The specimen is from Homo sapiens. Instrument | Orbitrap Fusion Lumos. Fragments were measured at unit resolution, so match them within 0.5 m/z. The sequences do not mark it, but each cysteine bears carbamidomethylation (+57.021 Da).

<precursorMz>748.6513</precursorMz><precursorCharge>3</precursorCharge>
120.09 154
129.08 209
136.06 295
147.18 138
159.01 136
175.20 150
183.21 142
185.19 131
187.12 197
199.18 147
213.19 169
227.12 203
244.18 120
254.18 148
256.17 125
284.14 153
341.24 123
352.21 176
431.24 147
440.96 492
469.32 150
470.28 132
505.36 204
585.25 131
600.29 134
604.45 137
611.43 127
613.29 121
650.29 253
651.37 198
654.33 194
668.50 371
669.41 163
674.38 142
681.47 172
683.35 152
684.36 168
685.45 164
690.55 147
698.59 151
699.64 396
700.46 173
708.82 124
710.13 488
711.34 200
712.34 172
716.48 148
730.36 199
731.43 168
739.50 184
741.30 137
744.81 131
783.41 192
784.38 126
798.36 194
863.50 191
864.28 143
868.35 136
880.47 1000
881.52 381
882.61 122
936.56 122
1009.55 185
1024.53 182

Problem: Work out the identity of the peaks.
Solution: 175.20: y1, 505.36: y5, 668.50: y6, 783.41: y7, 880.47: y8, 440.96: y8++, 1009.55: y9, 352.21: b3, 863.50: y8-NH3, 183.21: b2-H3PO4, 254.18: b3-H3PO4, 684.36: b7-H3PO4, 741.30: b8-H3PO4, 798.36: b9-H3PO4, 1024.53: b11-H3PO4, 868.35: a9, 136.06: imm(Y), 669.41: y6 13C, 784.38: y7 13C, 881.52: y8 13C

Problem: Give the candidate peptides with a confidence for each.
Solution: S[Phospho]LAADDEGGPELEPDYGTATR, probability 99%

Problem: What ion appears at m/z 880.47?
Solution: m/z 880.47 is y8: the last 8 residues (PDYGTATR), charge 1+.

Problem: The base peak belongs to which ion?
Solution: Identity of m/z 880.47: y8 - the last 8 residues (PDYGTATR), charge 1+.

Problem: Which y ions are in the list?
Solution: y1, y5, y6, y7, y8 and y9.

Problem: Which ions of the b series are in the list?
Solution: b3.